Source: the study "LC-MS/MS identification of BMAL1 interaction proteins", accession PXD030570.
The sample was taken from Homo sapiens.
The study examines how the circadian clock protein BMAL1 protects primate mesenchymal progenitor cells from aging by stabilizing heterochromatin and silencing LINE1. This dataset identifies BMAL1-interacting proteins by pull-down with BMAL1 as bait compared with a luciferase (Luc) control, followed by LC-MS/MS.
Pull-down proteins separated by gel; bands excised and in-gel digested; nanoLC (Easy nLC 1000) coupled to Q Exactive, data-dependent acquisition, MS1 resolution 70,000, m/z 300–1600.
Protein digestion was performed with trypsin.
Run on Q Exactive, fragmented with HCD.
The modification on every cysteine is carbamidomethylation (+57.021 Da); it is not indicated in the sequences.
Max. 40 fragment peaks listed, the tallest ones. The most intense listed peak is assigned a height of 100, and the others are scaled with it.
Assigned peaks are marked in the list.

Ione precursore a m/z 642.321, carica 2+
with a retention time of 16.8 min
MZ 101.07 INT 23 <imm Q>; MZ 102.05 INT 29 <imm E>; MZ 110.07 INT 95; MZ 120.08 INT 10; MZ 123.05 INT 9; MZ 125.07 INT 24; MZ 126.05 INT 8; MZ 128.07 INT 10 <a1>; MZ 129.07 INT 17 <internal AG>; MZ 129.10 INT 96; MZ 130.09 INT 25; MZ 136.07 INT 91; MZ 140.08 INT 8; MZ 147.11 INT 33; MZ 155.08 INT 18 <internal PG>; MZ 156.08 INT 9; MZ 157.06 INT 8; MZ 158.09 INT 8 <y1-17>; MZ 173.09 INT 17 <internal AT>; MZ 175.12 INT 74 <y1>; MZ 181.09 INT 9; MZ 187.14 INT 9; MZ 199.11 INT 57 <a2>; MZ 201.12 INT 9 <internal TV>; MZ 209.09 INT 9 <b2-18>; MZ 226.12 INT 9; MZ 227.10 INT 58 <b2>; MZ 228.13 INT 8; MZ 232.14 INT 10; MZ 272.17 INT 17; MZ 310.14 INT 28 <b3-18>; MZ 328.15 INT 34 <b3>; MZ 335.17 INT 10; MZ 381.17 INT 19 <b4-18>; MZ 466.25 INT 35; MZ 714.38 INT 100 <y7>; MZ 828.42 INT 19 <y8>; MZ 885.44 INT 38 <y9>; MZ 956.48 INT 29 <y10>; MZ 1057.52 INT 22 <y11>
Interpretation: [Delta:H(2)C(2)]-EATAGNPGGQTVR
Match confidence: fair, 70%
Neutral mass: 1282.627 Da